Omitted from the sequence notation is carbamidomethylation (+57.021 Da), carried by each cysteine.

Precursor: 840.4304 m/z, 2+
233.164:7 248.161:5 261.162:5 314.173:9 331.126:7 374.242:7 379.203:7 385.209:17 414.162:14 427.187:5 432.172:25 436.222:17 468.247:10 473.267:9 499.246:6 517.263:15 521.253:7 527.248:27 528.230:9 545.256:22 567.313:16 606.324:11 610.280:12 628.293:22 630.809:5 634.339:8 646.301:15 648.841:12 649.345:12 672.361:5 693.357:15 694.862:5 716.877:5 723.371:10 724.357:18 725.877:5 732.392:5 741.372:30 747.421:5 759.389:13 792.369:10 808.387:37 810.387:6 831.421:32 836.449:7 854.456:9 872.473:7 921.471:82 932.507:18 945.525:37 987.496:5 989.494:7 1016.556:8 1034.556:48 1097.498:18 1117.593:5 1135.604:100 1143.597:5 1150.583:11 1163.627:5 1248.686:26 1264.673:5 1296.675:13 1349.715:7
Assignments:
- y2 +TK, 248.161
- y3 +M, 379.203
- y4 +G, 436.222
- y6 +GI, 606.324
- y7 +S, 693.357
- y8 +D, 808.387
- y9 +I, 921.471
- y10 +I, 1034.556
- y11 +T, 1135.604
- y12 +L, 1248.686
- y14 2+ +NT, 732.392
- b3 +TN(deam)N, 331.126
- b4 +T, 432.172
- b5 +L, 545.256
- b6 +T, 646.301
- b7 +I, 759.389
- b8 +I, 872.473
- b9 +D, 987.496
- y11-H2O, 1117.593
- b4-H2O, 414.162
- b5-H2O, 527.248
- b5-NH3, 528.230
- b6-H2O, 628.293
- b7-H2O, 741.372
- b8-H2O, 854.456
- a5, 517.263
- prec-H2O 2+, 831.421
First choice: TN(deam)NTLTIIDSGIGMTK - 85%; else TNN(deam)TLTIIDSGIGMTK - 10%
Same sequence; the site is what is uncertain.
PTMs: deamidation on N2 | Monoisotopic mass: 1678.8448 Da | Cleavages seen: 12 of 15 | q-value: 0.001

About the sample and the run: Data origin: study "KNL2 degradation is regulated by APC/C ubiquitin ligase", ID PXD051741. organism=Arabidopsis thaliana. The sample: extract: IgG bead affinity purification, in-gel tryptic digest. Protein digestion was performed with trypsin. Acquisition was done on maXis.